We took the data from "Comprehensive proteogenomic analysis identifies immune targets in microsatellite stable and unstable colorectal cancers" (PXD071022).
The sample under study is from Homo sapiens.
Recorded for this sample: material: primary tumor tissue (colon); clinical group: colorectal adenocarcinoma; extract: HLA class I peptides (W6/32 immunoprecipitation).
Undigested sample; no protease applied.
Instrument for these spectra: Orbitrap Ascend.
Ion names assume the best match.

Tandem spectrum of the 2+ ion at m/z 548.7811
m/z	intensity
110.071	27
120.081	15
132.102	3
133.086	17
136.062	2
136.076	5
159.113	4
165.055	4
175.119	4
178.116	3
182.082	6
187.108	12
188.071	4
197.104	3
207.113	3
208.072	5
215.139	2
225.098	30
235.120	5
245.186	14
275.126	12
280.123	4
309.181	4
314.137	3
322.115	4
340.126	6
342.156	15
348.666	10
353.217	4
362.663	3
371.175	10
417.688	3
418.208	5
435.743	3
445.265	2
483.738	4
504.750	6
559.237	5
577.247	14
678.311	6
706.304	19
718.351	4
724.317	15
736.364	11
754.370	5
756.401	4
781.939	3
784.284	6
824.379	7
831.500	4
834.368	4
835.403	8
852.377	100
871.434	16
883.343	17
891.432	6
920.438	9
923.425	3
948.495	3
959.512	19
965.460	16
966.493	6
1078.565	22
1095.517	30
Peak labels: 852.38 (b7) | 110.07 (imm H) | 706.30 (b6-H2O) | 965.46 (b8) | 120.08 (imm F) | 724.32 (b6) | 577.25 (b5) | 245.19 (y2) | 275.13 (b2) | 824.38 (a7) | 559.24 (b5-H2O) | 834.37 (b7-H2O) | 280.12 (b5-H2O++) | 362.66 (b6++) | 417.69 (b7-H2O++) | 132.10 (y1)
Hits:
* HHSQSFQLL, almost certain, 99%
Mods: none; Monoisotopic mass: 1095.5461 Da; Error: +1.4 ppm; Matched intensity: 42%; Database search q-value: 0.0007; Source protein: Chromosome transmission fidelity protein 18 homolog (CHTF18, Q8WVB6); Observed mass: 1095.548 Da; Order taken from the database: S3-S5
Probably co-isolated: SHDTITVHW [z=2] - 225.10 (b2) | 340.13 (b3) | 342.16 (y2) | 754.37 (b7) | 756.40 (y6) | 871.43 (y7) | 891.43 (b8)